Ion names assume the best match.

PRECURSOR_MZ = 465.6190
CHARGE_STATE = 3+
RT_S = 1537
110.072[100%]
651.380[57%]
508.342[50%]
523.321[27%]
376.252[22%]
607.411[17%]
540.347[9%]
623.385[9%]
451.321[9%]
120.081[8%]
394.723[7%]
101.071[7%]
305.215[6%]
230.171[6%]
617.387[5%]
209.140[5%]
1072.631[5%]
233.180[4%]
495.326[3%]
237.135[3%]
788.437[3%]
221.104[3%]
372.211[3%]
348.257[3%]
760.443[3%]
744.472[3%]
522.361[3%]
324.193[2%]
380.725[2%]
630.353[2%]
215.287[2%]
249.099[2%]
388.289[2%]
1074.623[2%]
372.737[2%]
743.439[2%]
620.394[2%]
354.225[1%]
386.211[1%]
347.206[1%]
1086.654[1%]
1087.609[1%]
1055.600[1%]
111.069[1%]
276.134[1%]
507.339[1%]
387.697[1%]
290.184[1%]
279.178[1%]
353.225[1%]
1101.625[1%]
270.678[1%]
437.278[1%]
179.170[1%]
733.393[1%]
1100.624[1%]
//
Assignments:
451.321: y1 +K(tmtpro)
508.342: y2 +G
607.411: y3 +V
744.472: y4 +H
372.737: y4^2
376.252: b1 +(tmtpro)-A
523.321: b2 +F
651.380: b3 +Q
788.437: b4 +H
394.723: b4^2
386.211: b4-17^2
348.257: a1
495.326: a2
623.385: a3
760.443: a4
209.140: int HV-28
237.135: int HV
276.134: int FQ
101.071: Imm-Q
110.072: Imm-H
120.081: Imm-F
305.215: cleaved tag
Proposed sequence: (tmtpro)-AFQHVGK(tmtpro) - near certain, 99%
Share of listed intensity explained: 82%; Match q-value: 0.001; Protein match: Elongation factor 1-gamma (EEF1G, P26641); Organism: Homo sapiens; Cleavage: one end was not made by the enzyme

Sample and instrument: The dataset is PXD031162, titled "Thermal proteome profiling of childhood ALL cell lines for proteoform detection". Species: Homo sapiens. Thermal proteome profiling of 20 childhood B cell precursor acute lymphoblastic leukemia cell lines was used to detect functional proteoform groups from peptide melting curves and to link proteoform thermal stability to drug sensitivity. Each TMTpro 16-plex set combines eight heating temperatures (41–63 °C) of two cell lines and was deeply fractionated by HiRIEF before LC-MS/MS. Sample conditions: material: cells; health: childhood B cell precursor acute lymphoblastic leukemia; extract: soluble protein after heat treatment; fraction: 57. Proteins were proteolysed with trypsin. The fragmentation method was HCD, and the measurements were made on Q Exactive HF.